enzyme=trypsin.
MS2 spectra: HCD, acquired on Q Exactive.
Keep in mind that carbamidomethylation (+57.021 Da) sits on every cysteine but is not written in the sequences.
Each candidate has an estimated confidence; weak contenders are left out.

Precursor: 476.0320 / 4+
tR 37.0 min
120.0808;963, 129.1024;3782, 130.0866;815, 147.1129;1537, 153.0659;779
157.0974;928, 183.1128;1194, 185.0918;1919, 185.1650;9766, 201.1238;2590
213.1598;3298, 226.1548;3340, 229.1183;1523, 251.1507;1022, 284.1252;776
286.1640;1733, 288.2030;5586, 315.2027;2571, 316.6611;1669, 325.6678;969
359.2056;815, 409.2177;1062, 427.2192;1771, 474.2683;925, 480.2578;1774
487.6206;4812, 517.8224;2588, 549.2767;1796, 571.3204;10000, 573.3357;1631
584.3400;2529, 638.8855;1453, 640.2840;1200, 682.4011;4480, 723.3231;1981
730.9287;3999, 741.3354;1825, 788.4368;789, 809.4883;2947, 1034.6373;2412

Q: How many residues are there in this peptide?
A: The peptide has 18 residues.

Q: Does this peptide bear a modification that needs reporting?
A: No, none to report.

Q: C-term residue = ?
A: K = lysine.

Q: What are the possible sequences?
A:
* LVLDPSLEPKPKPATPAK (99%)

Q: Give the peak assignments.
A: 129.1024 (y(1)-18), 130.0866 (y(1)-17), 147.1129 (y(1)), 157.0974 (int. PS-28), 185.0918 (int. PS), 185.1650 (a(2)), 201.1238 (y(2)-17), 213.1598 (b(2)), 226.1548 (int. PK), 229.1183 (int. LD), 315.2027 (y(3)), 427.2192 (int. PSLE), 487.6206 (y(14)^3+), 517.8224 (y(10)^2+), 573.3357 (y(11)-18^2+), 584.3400 (y(6)), 638.8855 (y(12)^2+), 682.4011 (y(13)^2+), 730.9287 (y(14)^2+), 788.4368 (y(15)^2+), 809.4883 (y(8)), 1034.6373 (y(10))